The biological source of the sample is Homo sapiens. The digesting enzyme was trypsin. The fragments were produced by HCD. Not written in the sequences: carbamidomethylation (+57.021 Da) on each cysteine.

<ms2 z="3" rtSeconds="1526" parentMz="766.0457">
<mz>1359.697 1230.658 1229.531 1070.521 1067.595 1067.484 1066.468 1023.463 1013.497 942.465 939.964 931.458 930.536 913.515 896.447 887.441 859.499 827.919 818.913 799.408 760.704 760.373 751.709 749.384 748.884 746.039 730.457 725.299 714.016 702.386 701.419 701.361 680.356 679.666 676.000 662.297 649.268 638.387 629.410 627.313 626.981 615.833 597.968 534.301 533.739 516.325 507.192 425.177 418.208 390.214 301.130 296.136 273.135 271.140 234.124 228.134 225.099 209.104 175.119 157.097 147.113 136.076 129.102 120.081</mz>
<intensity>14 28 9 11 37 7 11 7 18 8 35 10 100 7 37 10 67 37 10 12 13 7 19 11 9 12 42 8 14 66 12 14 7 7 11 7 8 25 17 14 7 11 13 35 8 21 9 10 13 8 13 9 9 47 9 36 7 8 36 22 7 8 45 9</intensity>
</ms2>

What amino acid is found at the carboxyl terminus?
Arginine (R)

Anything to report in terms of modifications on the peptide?
Yes, it carries carbamylation on the N-terminus.

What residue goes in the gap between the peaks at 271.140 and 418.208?
The step is 147.068; phenylalanine (F) has residue mass 147.068 and matches it.

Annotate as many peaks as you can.
  175.119 y1 +R
  516.325 y4 +KNV
  629.410 y5 +I
  730.457 y6 +T
  859.499 y7 +E
  930.536 y8 +A
  1067.595 y9 +H
  534.301 y9++
  1230.658 y10 +Y
  615.833 y10++
  1359.697 y11 +E
  680.356 y11++
  748.884 y12++ +H
  799.408 y13++ +T
  827.919 y14++ +G
  896.447 y15++ +H
  939.964 y16++ +S
  626.981 y16+++
  1013.497 y17++ +F
  676.000 y17+++
  1070.521 y18++ +N
  714.016 y18+++
  157.097 b1 +[+43.0058]-L
  271.140 b2 +N
  418.208 b3 +F
  1066.468 b9
  533.739 b9++
  1229.531 b10 +Y
  913.515 y8-NH3
  818.913 y14-H2O++
  887.441 y15-H2O++
  931.458 y16-NH3++
  129.102 a1
  390.214 a3
  760.373 precursor-NH3+++
  209.104 int(HA)
  225.099 int(SH)
  273.135 int(YH-CO)
  296.136 int(HGT)
  301.130 int(YH)
  425.177 int(GTHE)
  120.081 imm(F)
  136.076 imm(Y)
  627.313 y16+++ isotope
  749.384 y12++ isotope
  760.704 precursor-NH3+++ isotope

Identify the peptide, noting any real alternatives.
[+43.0058]-LNFSHGTHEYHAETIKNVR - 99%